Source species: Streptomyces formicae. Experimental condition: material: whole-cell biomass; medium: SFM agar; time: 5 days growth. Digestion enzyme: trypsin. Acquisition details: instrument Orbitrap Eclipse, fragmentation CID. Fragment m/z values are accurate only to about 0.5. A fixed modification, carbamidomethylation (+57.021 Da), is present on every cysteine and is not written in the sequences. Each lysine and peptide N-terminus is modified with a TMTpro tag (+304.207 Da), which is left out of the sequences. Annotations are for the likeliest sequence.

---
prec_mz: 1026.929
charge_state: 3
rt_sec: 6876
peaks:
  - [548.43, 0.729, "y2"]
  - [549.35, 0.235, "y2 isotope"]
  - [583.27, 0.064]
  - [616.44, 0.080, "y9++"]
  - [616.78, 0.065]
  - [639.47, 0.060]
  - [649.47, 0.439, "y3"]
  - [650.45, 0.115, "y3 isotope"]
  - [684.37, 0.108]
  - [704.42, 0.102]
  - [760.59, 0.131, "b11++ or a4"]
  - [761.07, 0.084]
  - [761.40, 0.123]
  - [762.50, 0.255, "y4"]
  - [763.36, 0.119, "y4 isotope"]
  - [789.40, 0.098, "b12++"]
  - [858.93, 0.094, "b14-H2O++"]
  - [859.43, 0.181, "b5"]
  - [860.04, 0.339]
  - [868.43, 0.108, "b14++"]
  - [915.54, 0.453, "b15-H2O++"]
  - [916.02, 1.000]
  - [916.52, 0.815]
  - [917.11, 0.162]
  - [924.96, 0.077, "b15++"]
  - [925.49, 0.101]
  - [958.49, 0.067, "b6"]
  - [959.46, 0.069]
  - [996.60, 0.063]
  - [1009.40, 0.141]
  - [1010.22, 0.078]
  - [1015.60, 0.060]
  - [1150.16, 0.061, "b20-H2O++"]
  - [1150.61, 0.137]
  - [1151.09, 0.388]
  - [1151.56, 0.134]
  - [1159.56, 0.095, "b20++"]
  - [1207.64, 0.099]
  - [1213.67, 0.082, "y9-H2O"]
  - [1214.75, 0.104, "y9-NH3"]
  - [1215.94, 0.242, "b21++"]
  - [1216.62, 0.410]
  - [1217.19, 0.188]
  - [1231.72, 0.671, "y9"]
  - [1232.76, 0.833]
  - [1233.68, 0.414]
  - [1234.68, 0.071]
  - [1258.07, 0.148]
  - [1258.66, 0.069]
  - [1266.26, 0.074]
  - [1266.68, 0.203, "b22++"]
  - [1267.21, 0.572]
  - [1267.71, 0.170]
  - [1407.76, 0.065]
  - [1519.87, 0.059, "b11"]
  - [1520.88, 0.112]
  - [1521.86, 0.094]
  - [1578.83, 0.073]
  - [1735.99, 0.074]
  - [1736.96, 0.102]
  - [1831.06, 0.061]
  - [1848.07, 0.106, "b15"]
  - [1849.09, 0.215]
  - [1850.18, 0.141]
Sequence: LSPWAVATYLLGGTLPDGTVITPK
Estimated probability: 0.90
Formula: C132[13C]14H234N28[15N]4O39
Calculated mass: 3077.7662 Da
Bonds covered: 9 of 23
Precursor neutral mass: 3077.765 Da
Order not fixed by the main ion series: L1-A5, A7-L11, G13-T14, P16-V20, P23-K24